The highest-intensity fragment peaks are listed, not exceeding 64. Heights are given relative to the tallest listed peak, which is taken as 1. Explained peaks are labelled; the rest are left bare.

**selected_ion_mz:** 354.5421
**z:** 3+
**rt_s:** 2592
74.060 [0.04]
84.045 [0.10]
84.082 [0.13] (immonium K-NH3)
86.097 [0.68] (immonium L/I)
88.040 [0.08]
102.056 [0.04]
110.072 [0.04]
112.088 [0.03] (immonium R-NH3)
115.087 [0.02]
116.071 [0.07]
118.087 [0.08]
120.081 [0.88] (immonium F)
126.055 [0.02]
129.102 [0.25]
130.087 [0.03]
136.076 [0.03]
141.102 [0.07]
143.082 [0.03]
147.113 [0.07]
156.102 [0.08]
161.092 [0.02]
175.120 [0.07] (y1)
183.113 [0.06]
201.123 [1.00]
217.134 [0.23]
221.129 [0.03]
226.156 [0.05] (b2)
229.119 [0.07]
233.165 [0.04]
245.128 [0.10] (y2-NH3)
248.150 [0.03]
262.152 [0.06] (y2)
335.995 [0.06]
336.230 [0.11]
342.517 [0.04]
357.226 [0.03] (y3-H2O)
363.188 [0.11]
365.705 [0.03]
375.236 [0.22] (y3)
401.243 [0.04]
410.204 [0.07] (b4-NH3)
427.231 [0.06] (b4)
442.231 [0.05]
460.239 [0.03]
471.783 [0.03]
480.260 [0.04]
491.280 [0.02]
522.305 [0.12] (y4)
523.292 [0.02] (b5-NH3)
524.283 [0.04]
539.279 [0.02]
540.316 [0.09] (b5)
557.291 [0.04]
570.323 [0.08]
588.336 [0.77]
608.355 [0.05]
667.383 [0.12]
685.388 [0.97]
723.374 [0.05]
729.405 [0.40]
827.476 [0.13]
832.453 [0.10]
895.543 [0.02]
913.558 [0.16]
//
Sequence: KPSNIFISR (secure)
Mods: none
Elemental formula: C48H80N14O13
Calculated monoisotopic mass: 1060.6029 Da
Mass error: +1.4 ppm
Matched intensity: 30%
Bonds covered: 6 of 8
Protein: Wee1-like protein kinase (WEE1, P30291)
Position in protein: 428-436
Protein's organism: Homo sapiens
Neutral mass: 1060.604 Da
Residues whose order the peaks leave open: K1-P2, S3-N4

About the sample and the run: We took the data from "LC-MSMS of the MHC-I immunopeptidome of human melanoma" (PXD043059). The sample material stems from Homo sapiens. Note that the peptides were measured with no protease digestion. Instrument: orbitrap.